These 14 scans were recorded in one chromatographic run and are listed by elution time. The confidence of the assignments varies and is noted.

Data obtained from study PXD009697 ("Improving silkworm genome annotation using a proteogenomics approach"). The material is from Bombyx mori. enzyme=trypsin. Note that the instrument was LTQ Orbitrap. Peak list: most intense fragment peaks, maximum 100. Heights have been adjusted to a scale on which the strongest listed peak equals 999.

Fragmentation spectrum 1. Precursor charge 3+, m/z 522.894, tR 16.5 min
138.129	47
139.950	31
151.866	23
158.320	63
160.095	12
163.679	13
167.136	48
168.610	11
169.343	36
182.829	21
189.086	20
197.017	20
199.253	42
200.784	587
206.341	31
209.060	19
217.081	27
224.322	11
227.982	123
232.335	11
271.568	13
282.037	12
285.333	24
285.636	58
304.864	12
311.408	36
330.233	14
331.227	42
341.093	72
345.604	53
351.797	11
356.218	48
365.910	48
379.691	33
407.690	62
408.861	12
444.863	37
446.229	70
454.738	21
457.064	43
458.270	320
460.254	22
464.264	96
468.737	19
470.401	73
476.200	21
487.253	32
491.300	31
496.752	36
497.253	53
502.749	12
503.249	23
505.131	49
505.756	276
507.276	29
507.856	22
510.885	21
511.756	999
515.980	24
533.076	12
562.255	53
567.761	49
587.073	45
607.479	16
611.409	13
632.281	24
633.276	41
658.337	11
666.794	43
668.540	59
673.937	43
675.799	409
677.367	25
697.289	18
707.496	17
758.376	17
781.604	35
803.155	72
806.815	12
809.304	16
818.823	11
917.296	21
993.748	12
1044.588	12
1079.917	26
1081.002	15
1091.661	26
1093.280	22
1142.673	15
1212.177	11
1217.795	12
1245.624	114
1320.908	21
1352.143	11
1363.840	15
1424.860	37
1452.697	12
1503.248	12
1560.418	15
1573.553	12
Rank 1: SESEC[+58.0055]SKPVSGDAGR (90%)
Measured neutral mass: 1565.660 Da
Peak labels: a2 189.086; b2 217.081; y8(2+) 379.691; y10(2+) 487.253; y6 562.255; y11(2+) 567.761; y12(2+) 632.281; y13-H2O(2+) 666.794; y13(2+) 675.799; y8 758.376

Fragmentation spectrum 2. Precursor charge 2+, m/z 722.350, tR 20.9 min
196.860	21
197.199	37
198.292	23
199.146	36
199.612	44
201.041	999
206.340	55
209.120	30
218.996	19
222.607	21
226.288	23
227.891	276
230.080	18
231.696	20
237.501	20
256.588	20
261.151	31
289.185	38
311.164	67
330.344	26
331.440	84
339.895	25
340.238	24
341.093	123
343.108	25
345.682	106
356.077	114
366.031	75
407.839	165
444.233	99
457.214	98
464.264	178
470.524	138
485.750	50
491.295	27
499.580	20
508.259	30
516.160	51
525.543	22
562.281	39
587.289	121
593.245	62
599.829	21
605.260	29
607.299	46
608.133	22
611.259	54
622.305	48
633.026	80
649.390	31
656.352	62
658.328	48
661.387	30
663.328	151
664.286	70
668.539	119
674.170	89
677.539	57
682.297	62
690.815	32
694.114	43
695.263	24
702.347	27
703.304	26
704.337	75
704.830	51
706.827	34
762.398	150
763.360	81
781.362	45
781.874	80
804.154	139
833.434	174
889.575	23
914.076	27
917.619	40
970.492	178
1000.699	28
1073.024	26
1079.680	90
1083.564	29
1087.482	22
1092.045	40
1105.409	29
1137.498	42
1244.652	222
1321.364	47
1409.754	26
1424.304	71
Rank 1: QAC[+58.0055]IHAVTGTDAAK (90%)
Measured neutral mass: 1442.685 Da
Peak labels: y3 289.185; b3-H2O 343.108; y10(2+) 485.750; y6 562.281; b5-H2O 593.245; b12-NH3(2+) 605.260; b5 611.259; y7 663.328; b6-H2O 664.286; b6 682.297; y8 762.398; b7-H2O 763.360; b7 781.362; y9 833.434; y10 970.492; b11-H2O 1137.498

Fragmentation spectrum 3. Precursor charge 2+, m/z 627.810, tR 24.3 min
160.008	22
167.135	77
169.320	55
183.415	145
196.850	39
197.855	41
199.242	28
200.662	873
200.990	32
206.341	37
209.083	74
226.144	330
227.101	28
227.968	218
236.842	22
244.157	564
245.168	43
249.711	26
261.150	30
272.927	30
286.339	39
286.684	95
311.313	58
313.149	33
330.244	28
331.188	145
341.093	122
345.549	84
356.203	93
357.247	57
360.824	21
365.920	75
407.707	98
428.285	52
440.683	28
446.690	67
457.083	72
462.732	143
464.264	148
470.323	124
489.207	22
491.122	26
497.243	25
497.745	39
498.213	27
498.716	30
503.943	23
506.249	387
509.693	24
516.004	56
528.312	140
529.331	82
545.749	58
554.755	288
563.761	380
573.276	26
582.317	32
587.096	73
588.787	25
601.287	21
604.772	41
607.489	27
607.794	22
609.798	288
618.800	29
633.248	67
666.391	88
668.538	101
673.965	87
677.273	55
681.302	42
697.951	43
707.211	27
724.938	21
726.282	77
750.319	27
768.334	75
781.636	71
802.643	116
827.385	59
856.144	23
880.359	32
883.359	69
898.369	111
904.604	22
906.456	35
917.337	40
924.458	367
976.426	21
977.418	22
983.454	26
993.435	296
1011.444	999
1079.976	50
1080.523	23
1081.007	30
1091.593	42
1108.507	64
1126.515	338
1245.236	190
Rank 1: KDSPC[+58.0055]HTALPK (90%)
Protein: 27 kDa glycoprotein (Q8T113) | Protein's organism: Bombyx mori | Measured neutral mass: 1253.605 Da
Peak labels: b2-NH3 227.101; b3-H2O 313.149; y3 357.247; y4 428.285; b8-H2O(2+) 440.683; y8(2+) 462.732; y9-H2O(2+) 497.243; y9(2+) 506.249; y5 529.331; b10-H2O(2+) 545.749; b10(2+) 554.755; y10(2+) 563.761; parent-H2O(2+) 618.800; y6 666.391; int. PC[+58.0055]HTAL 681.302; b6 726.282; b8-H2O 880.359; b8 898.369; y8 924.458; a9 983.454; b9-H2O 993.435; b9 1011.444; b10 1108.507; y10 1126.515

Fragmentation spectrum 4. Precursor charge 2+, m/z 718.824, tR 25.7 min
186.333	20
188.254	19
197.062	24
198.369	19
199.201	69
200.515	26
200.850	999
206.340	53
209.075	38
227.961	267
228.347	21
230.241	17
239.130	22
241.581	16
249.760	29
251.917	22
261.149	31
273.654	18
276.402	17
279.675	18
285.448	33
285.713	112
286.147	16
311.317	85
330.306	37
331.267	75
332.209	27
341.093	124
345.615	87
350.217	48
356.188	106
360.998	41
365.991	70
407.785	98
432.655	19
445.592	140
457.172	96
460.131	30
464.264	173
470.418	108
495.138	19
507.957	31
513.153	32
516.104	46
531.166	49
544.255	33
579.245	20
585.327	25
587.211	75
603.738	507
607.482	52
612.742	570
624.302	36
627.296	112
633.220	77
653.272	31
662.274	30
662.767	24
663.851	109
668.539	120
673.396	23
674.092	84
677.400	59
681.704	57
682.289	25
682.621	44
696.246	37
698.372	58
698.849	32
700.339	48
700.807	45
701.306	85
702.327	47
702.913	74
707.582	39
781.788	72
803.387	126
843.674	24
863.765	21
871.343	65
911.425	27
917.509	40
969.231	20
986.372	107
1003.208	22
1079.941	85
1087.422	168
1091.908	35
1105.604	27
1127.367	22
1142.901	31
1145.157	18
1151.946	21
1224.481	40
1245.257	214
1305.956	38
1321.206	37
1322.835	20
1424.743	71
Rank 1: LVHTDFSEEAC[+58.0055]K (90%)
Protein: Bombyrin (Q95P97) | Protein's organism: Bombyx mori | Measured neutral mass: 1435.633 Da
Peak labels: b3-H2O 332.209; b3 350.217; y10-H2O(2+) 603.738; y10(2+) 612.742; y11-H2O(2+) 653.272; y11(2+) 662.274; y7 871.343; b8-H2O 911.425; y8 986.372; y9 1087.422; y10 1224.481

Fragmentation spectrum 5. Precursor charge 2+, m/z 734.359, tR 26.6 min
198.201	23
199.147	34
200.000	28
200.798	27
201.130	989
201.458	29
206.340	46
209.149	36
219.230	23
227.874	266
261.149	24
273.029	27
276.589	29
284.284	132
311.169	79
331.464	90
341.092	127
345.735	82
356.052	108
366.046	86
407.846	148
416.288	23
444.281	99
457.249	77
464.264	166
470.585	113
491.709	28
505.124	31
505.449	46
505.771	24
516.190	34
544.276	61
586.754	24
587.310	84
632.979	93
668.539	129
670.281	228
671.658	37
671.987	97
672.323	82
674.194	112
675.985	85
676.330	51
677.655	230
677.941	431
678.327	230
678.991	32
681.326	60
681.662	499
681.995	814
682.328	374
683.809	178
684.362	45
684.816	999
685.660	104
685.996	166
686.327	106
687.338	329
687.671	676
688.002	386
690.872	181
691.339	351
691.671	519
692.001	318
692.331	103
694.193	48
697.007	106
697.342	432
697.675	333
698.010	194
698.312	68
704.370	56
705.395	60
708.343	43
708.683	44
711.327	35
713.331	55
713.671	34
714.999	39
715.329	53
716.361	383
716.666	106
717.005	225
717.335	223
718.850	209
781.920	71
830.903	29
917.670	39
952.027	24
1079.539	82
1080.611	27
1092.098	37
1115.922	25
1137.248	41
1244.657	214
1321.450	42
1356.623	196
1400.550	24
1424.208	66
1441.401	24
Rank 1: no peptide assigned
Measured neutral mass: 1466.703 Da

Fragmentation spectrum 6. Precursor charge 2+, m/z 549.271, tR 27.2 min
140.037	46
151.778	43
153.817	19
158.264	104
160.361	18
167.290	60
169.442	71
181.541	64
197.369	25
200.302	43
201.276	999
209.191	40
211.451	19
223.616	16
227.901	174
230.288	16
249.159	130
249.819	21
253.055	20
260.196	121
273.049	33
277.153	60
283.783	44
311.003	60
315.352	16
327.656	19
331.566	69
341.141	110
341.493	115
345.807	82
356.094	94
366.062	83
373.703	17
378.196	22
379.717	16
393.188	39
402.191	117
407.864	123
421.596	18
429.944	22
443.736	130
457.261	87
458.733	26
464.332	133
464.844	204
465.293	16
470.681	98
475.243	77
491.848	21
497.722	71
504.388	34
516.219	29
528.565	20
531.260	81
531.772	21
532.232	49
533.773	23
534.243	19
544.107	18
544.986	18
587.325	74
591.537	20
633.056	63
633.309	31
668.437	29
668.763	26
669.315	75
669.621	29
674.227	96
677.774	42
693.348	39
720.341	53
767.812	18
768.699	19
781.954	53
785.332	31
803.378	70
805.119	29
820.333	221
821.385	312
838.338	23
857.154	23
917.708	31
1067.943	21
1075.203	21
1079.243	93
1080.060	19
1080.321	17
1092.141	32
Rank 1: YLTSEEDLK (35%)
Measured neutral mass: 1096.527 Da
Peak labels: a2 249.159; y2 260.196; b2 277.153; b3 378.196; y7-H2O(2+) 402.191; y8-H2O(2+) 458.733; y5 633.309; y6 720.341; y7-H2O 803.378; b7-H2O 820.333; y7 821.385; b7 838.338

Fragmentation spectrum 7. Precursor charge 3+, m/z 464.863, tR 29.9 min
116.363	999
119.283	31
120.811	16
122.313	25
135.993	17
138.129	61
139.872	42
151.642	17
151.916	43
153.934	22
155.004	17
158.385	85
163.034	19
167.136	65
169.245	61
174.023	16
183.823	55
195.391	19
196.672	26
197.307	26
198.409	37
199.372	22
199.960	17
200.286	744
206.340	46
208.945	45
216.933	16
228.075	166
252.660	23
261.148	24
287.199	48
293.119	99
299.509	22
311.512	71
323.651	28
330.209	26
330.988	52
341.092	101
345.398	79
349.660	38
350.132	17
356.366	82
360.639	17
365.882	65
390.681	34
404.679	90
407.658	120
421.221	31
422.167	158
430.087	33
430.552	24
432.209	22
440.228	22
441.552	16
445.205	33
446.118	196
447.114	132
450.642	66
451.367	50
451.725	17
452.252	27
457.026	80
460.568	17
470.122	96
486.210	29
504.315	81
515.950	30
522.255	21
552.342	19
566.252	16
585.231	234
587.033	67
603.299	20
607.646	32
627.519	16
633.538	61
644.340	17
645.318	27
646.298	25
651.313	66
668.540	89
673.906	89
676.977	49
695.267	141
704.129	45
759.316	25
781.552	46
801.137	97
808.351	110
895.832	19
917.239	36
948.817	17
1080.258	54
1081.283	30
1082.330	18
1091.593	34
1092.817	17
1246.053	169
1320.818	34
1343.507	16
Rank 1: KC[+58.0055]EEFIYGGC[+58.0055]K (80%)
Measured neutral mass: 1391.567 Da
Peak labels: y5(2+) 293.119; y6(2+) 349.660; b6(2+) 404.679; y4 422.167; b7(2+) 486.210; y5 585.231; b5 695.267; b6 808.351

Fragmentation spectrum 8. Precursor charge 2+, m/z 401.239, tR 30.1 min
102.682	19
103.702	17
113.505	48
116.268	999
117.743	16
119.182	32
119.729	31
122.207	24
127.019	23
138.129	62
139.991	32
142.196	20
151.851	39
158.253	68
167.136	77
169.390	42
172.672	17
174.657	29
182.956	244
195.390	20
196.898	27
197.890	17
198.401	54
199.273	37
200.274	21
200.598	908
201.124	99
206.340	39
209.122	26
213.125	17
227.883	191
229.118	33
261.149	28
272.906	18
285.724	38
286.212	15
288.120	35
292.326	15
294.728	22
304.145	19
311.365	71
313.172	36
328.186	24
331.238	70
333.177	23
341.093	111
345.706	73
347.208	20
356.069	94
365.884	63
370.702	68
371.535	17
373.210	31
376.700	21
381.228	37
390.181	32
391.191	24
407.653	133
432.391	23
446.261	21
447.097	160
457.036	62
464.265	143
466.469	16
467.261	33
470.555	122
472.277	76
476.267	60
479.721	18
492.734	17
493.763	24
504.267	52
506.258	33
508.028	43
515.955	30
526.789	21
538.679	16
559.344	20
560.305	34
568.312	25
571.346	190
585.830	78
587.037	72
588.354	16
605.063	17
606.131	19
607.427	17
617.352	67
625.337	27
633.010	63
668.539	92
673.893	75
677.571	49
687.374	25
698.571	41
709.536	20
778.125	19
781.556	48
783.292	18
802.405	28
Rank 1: no peptide assigned
Measured neutral mass: 800.463 Da

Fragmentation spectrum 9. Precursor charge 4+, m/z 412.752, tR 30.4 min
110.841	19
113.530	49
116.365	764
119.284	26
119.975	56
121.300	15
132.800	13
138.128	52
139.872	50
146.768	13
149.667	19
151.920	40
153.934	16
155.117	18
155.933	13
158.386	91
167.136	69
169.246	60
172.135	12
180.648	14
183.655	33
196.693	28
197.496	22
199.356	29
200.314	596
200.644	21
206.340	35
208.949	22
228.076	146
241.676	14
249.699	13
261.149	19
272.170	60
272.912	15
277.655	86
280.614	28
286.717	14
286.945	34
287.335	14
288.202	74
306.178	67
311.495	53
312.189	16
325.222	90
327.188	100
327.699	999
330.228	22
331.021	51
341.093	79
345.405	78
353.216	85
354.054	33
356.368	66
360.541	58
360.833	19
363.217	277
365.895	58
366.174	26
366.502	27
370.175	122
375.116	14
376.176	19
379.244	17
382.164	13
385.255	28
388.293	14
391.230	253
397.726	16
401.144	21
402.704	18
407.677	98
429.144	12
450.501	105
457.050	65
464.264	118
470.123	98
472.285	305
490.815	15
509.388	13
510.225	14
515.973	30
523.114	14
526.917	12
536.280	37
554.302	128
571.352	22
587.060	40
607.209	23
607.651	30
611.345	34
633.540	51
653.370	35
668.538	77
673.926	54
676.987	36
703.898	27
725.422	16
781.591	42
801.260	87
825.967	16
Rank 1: unknown
Measured neutral mass: 1646.979 Da

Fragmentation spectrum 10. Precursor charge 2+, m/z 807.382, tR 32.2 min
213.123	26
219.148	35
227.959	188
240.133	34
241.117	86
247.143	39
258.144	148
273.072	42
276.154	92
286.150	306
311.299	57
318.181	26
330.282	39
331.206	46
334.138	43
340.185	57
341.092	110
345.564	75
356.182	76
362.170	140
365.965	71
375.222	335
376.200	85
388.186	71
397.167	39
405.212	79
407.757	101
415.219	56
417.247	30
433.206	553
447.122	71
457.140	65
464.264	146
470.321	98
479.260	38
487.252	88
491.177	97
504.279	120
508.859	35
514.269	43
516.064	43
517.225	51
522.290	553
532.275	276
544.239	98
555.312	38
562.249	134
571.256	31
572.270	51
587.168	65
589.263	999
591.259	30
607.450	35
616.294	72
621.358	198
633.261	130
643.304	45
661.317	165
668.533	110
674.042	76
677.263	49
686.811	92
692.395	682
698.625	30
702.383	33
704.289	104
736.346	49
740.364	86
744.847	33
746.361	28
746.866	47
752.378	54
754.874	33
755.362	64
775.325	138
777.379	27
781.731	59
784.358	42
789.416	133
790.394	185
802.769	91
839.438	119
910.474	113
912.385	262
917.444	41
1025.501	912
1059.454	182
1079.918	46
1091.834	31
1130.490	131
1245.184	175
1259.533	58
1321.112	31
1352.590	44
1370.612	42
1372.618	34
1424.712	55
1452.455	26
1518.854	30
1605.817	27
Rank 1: AAVLEAFHADPC[+58.0055]SPK (90%)
Measured neutral mass: 1612.749 Da
Peak labels: b6 555.312; y5-H2O 571.256; y5 589.263; y12(2+) 686.811; b7 702.383; y6 704.289; y13(2+) 736.346; y7 775.325; b8 839.438; b9 910.474; y8 912.385; b10 1025.501; y9 1059.454; y10 1130.490; y11 1259.533; b13-H2O 1352.590; b13 1370.612; y12 1372.618

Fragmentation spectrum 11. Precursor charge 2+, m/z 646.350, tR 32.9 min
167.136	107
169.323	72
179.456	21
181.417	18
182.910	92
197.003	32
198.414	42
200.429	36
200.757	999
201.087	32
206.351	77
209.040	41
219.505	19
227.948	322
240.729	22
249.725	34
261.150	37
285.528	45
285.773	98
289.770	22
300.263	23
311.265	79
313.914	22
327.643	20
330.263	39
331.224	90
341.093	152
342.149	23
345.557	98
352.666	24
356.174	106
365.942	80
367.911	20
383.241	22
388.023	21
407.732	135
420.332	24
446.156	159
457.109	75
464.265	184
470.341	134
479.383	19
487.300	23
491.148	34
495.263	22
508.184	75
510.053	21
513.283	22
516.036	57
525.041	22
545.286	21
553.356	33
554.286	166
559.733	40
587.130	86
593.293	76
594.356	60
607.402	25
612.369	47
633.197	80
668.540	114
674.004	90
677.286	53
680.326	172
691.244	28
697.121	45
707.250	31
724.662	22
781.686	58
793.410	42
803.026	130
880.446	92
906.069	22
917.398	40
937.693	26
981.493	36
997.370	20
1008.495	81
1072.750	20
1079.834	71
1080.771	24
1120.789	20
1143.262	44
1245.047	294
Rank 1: AIVGASLSDIM[Oxidation]AK (75%)
Measured neutral mass: 1290.685 Da
Peak labels: y11-H2O(2+) 545.286; y11(2+) 554.286; y5 593.293; b7-H2O 594.356; b7 612.369; y6 680.326; y7 793.410; y8 880.446; y10 1008.495

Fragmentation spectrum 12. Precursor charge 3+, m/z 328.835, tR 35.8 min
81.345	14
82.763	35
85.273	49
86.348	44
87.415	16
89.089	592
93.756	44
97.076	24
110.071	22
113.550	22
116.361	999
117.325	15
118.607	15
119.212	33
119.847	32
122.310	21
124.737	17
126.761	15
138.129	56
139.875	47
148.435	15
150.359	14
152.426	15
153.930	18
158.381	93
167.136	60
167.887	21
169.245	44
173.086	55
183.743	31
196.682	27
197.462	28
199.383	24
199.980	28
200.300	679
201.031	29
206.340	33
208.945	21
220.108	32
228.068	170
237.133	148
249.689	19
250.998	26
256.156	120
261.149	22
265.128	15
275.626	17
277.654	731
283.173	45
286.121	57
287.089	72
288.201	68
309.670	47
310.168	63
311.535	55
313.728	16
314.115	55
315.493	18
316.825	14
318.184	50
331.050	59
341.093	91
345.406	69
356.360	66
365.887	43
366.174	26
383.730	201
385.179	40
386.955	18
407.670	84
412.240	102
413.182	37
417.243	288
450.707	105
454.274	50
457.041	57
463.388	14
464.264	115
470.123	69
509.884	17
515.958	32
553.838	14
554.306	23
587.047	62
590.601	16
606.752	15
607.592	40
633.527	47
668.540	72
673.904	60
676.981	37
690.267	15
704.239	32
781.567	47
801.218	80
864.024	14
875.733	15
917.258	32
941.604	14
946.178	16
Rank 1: C[+58.0055]GLVHELR (90%)
Protein: Lysozyme (P48816) | Protein's organism: Bombyx mori | Measured neutral mass: 983.483 Da
Peak labels: imm(H) 110.071; b2-H2O 201.031; y6(3+) 256.156; b5-H2O(2+) 275.626; y4(2+) 277.654; y2 288.201; b3-H2O 314.115; y5-H2O(2+) 318.184; int. VHE 366.174; y6(2+) 383.730; y7(2+) 412.240; b4-H2O 413.182; y3 417.243; y4 554.306

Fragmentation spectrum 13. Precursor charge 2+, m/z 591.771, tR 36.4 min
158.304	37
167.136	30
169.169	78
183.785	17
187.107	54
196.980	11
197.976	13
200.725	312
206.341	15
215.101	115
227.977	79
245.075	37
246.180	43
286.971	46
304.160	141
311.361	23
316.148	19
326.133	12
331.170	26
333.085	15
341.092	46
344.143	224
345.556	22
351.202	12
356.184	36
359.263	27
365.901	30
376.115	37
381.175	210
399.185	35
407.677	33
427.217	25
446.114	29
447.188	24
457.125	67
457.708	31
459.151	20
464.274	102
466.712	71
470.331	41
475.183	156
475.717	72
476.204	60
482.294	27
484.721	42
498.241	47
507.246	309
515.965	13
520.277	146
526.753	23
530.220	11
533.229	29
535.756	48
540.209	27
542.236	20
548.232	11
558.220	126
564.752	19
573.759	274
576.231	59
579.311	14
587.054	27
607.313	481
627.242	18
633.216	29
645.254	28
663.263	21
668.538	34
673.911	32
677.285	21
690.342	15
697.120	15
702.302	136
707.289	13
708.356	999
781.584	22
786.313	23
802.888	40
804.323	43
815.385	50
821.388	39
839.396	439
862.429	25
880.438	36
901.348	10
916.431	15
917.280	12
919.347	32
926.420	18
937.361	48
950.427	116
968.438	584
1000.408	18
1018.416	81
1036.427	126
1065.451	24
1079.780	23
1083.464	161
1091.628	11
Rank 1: VDEMTSC[+58.0055]IVK (90%)
Protein: 27 kDa glycoprotein (Q8T113) | Protein's organism: Bombyx mori | Measured neutral mass: 1181.527 Da
Peak labels: a2 187.107; b2 215.101; int. DE 245.075; y2 246.180; y5(2+) 304.160; a3 316.148; b3-H2O 326.133; b3 344.143; y3 359.263; int. DEM 376.115; a4 447.188; b4 475.183; y8-H2O(2+) 475.717; y8(2+) 484.721; y4 520.277; y9-H2O(2+) 533.229; y9(2+) 542.236; a5 548.232; b5-H2O 558.220; b5 576.231; y5 607.313; b6-H2O 645.254; b6 663.263; y6-H2O 690.342; y6 708.356; y7-H2O 821.388; y7 839.396; b8-H2O 919.347; b8 937.361; y8-H2O 950.427; y8 968.438; b9-H2O 1018.416; b9 1036.427; y9-H2O 1065.451; y9 1083.464

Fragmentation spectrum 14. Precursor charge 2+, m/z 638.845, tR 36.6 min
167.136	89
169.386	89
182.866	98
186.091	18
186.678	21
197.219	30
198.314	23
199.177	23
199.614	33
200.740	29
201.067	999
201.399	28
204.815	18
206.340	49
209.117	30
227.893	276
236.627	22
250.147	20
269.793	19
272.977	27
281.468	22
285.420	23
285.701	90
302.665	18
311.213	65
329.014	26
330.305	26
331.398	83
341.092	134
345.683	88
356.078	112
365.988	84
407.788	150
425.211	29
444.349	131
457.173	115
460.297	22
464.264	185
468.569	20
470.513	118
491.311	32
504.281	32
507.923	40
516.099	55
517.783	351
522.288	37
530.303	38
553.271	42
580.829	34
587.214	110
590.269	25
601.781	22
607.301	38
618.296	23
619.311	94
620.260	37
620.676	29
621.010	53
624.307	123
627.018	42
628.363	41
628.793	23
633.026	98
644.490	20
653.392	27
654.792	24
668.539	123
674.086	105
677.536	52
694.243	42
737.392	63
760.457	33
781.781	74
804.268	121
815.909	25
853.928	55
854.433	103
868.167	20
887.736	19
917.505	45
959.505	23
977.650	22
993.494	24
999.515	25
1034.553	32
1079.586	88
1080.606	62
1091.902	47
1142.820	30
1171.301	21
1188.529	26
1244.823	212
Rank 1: ELPSLIAQSYR (65%)
Measured neutral mass: 1275.675 Da
Peak labels: y3 425.211; y9(2+) 517.783; b5-H2O 522.288; y4 553.271; y5 624.307; b6 653.392; y6 737.392; y9 1034.553